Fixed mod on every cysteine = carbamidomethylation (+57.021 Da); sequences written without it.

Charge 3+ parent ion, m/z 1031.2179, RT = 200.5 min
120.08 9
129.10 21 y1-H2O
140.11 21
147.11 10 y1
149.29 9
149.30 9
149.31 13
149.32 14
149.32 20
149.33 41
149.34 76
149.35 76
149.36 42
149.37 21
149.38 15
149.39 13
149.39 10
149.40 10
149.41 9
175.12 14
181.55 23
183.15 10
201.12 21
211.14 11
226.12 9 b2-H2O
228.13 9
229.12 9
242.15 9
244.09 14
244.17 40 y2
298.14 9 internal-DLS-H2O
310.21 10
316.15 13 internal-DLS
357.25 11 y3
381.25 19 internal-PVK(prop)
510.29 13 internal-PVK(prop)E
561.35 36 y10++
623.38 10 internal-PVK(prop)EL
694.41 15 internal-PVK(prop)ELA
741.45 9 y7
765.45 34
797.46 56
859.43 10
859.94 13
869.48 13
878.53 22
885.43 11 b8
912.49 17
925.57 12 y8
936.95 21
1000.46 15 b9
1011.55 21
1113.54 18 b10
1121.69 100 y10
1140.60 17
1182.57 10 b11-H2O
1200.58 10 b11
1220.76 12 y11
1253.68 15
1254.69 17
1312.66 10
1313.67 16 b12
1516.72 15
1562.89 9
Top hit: DKLDGNELDLSLSDLNEVPVK(prop)ELAALPK [40%]

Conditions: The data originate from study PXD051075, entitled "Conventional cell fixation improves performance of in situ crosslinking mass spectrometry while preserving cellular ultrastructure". The study covers Escherichia coli and Homo sapiens. Live, formaldehyde-fixed or fixed+permeabilized A549 cells labeled with 1 mM NHS ester for 30 min, Tris-quenched, formaldehyde reversed by boiling, SP3 cleanup, trypsin digest, C18 ZipTip; nanoLC C18 50 cm, Orbitrap Eclipse DDA stepped HCD. Conditions of this sample: strain: A549; material: cells; treatment: no fixation; dose: 1 mM labeling reagent; time: 30 min labeling; medium: Ham's F-12K with 10% FBS. Peptides were produced with trypsin as the protease. Run on Orbitrap Eclipse, fragmented with HCD.